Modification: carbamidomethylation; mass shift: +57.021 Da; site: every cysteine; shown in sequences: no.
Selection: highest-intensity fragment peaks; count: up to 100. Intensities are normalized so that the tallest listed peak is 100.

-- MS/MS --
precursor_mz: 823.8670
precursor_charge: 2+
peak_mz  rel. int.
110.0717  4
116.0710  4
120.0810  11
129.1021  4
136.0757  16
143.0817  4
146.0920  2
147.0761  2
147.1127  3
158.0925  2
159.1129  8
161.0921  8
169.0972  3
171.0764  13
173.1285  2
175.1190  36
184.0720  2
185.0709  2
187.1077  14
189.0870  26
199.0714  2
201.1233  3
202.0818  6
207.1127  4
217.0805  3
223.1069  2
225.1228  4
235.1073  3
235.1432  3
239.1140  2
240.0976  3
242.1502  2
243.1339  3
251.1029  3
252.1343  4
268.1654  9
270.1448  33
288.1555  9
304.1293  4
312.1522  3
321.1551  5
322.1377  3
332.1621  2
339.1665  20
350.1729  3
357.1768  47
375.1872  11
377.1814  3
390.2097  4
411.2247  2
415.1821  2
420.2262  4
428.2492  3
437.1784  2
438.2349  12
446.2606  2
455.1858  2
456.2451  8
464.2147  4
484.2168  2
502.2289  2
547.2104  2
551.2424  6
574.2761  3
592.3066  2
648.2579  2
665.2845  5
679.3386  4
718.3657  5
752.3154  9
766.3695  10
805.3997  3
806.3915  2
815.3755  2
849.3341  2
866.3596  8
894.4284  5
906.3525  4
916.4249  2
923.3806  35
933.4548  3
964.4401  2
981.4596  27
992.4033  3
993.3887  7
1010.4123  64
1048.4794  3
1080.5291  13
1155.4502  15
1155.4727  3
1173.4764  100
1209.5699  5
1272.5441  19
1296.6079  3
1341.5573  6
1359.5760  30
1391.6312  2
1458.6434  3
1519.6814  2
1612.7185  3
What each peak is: 136.0757 imm Y | 158.0925 y(1)-NH3 | 159.1129 internal VS-CO | 161.0921 a(2) | 169.0972 internal VS-H2O | 171.0764 b(2)-H2O | 173.1285 internal TV-CO | 175.1190 y(1) | 184.0720 internal NS-H2O | 187.1077 internal VS | 189.0870 b(2) | 201.1233 internal TV | 202.0818 internal NS | 223.1069 internal YS-CO | 251.1029 internal YS | 270.1448 b(3)-H2O | 288.1555 b(3) | 332.1621 internal SVY-H2O | 350.1729 internal SVY | 357.1768 b(4)-H2O | 375.1872 b(4) | 377.1814 y(3) | 456.2451 b(5)-H2O | 464.2147 y(4) | 551.2424 y(5) | 648.2579 y(6)-NH3 | 665.2845 y(6) | 752.3154 y(7) | 849.3341 y(8)-NH3 | 866.3596 y(8) | 906.3525 y(9)-NH3 | 923.3806 y(9) | 964.4401 b(10)-H2O | 992.4033 y(10)-H2O | 993.3887 y(10)-NH3 | 1010.4123 y(10) | 1155.4727 y(11)-H2O | 1173.4764 y(11) | 1272.5441 y(12) | 1341.5573 y(13)-H2O | 1359.5760 y(13) | 1458.6434 y(14)
Proposed peptides:
1. STVSVYSGNSNSSSDR: high
Theoretical neutral mass: 1645.7180 Da | Mass error: +0.9 ppm | Matched intensity: 69% | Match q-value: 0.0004

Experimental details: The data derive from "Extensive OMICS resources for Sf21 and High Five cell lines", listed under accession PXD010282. The study's record names Spodoptera frugiperda and Trichoplusia ni. Enzyme used for proteolysis: trypsin. Note that fragments of known charge are reported as if singly charged.